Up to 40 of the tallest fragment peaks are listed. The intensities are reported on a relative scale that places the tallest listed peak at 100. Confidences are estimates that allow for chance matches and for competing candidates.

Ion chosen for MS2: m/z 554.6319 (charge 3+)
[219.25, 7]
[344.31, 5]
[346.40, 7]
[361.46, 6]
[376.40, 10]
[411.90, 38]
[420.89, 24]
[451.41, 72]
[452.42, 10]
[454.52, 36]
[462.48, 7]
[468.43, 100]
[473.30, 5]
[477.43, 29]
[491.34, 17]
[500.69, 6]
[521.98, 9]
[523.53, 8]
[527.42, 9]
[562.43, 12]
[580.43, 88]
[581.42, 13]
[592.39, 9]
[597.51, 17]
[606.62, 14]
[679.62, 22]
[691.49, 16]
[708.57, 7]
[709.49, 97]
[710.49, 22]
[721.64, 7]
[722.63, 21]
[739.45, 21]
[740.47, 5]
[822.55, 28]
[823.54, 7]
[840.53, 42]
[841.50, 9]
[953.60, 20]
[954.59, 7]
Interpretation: [iTRAQ8plex]-ADTM[Oxidation]TLEEK[iTRAQ8plex]
ID confidence: firm, 99%
Other possibilities: n/a
PTMs: an iTRAQ 8-plex tag on the N-terminus, oxidation on M4 and an iTRAQ 8-plex tag on K9; Molecular formula: C56[13C]14H120N16[15N]2O25S; Calculated monoisotopic mass: 1660.8803 Da; Error: -3.9 ppm; Matched intensity: 84%; Bond coverage: 8 of 8; Neutral mass: 1660.874 Da; Order not fixed by the main ion series: none
What each peak is:
361.46	b4-H2O++
376.40	b1
411.90	y4++
420.89	b5++
451.41	y1
452.42	y1 isotope
462.48	y5++
468.43	b6-H2O++
473.30	b2-H2O
477.43	b6++
491.34	b2
562.43	y2-H2O
580.43	y2
581.42	y2 isotope
592.39	b3
597.51	b8-H2O++
606.62	b8++
691.49	y3-H2O
709.49	y3
710.49	y3 isotope
739.45	b4
740.47	b4 isotope
822.55	y4
823.54	y4 isotope
840.53	b5
841.50	b5 isotope
953.60	b6
954.59	b6 isotope

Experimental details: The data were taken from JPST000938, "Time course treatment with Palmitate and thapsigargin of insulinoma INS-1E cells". Sample: Rattus rattus. Sample details: material: INS-1E insulinoma cells; strain: INS-1E. Proteins were proteolysed with trypsin. Instrument used: LTQ Orbitrap Velos. Fragmentation used: CID. Fragments were measured at unit resolution, so match them within 0.5 m/z.